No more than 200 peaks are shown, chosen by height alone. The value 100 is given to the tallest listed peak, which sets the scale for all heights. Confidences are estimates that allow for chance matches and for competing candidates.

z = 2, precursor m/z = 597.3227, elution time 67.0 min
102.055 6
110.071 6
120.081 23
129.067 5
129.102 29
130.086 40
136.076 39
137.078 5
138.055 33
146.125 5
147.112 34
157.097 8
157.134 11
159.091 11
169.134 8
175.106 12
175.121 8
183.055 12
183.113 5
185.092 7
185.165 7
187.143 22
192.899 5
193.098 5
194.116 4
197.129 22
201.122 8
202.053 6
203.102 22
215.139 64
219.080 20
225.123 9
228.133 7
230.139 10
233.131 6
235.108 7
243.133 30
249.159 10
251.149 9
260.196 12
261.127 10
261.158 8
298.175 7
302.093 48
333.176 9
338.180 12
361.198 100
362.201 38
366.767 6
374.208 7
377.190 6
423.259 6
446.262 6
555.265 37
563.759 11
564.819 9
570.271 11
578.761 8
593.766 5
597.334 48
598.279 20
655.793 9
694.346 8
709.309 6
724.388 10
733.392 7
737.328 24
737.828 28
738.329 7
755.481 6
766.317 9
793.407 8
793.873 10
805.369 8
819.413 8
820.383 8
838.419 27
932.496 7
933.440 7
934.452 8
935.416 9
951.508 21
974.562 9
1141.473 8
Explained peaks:
mz,ion
215.14,a(2)
130.09,y(1)-NH3
136.08,imm. Y
147.11,y(1)
243.13,b(2)
129.10,y(1)-H2O
838.42,y(7)
951.51,y(8)
260.20,y(2)
724.39,y(6)
225.12,b(2)-H2O
934.45,b(8)
102.06,a(1)
423.26,y(3)
137.08,imm. Y M+1
Proposed sequence: EIINSDVYIK
Match confidence: very strong
Runners-up: none
PTMs: none | Molecular formula: C54H88N12O18 | Monoisotopic mass: 1192.6340 Da | Mass error: -2.6 ppm | Explained intensity: 27%

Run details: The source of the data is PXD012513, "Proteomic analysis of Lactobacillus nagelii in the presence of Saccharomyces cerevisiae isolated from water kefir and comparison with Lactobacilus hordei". Recorded for this sample: organism: Liquorilactobacillus hordei; strain: TMW 1.1822; material: whole culture cells; treatment: none (single culture); time: 10 hour; medium: water kefir medium. The digest was prepared with trypsin. Acquired on Q Exactive HF with HCD.